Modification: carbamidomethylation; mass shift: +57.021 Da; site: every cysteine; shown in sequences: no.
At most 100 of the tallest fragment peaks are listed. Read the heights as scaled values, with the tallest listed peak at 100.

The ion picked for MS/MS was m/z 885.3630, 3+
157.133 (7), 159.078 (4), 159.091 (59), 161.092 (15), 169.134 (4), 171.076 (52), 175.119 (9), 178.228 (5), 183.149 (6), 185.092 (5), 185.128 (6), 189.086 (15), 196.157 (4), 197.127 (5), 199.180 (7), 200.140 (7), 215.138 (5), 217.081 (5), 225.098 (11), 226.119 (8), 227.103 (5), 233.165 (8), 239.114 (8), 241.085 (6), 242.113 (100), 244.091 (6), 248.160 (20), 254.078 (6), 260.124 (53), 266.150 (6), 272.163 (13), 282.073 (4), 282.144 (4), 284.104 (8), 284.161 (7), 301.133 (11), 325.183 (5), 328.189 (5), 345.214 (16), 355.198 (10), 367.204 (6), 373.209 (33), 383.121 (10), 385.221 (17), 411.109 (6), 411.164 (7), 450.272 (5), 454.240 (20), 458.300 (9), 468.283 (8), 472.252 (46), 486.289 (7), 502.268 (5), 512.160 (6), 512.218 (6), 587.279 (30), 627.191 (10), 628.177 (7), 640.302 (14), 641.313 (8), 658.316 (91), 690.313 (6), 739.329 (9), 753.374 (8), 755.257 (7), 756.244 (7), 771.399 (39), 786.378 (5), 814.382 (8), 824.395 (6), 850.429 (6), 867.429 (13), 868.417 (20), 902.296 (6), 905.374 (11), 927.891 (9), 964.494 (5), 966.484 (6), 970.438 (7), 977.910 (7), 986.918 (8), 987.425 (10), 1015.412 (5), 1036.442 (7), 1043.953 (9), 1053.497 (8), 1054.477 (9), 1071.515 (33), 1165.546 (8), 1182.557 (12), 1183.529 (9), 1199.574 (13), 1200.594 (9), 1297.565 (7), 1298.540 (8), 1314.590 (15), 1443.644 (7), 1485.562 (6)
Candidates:
1. TSALLFS[Phospho]S[Phospho]DEEDQWNIADSHTK: 99%
Monoisotopic mass: 2653.0622 Da | Precursor error: +1.9 ppm | Intensity explained: 67% | Bond coverage: 14 of 21 | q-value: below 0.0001 | Taxon: Mus musculus | Order not shown by the fragments: T1-S2, F6-E10, W14-N15, T21-K22
Fragment matches: 157.133 -> int. AL-CO, 159.091 -> imm(W), 161.092 -> a2, 171.076 -> b2-H2O, 185.128 -> int. AL, 189.086 -> b2, 225.098 -> int. SH, 239.114 -> int. HT, 242.113 -> b3-H2O, 244.091 -> int. DQ, 248.160 -> y2, 260.124 -> b3, 345.214 -> a4, 355.198 -> b4-H2O, 367.204 -> y3-H2O, 373.209 -> b4, 385.221 -> y3, 411.164 -> int. ADSH, 454.240 -> y4-H2O, 458.300 -> a5, 468.283 -> b5-H2O, 472.252 -> y4, 486.289 -> b5, 587.279 -> y5, 640.302 -> y6-H2O, 658.316 -> y6, 771.399 -> y7, 867.429 -> y8-H2O, 868.417 -> y8-NH3, 1053.497 -> y9-H2O, 1054.477 -> y9-NH3, 1071.515 -> y9, 1182.557 -> y10-NH3, 1199.574 -> y10, 1297.565 -> y11-NH3, 1314.590 -> y11, 1443.644 -> y12, 1485.562 -> b13-H3PO4

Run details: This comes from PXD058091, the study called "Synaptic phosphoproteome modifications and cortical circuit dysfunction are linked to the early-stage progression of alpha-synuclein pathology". Material from Mus musculus was analysed. Sample conditions: strain: C57; material: sensorimotor cortex homogenate; treatment: alpha-synuclein preformed fibrils; time: 3 months post-injection; extract: phosphopeptide enrichment (PolyMAC). The protease here was trypsin. Instrument and fragmentation method: Orbitrap Fusion Lumos, HCD.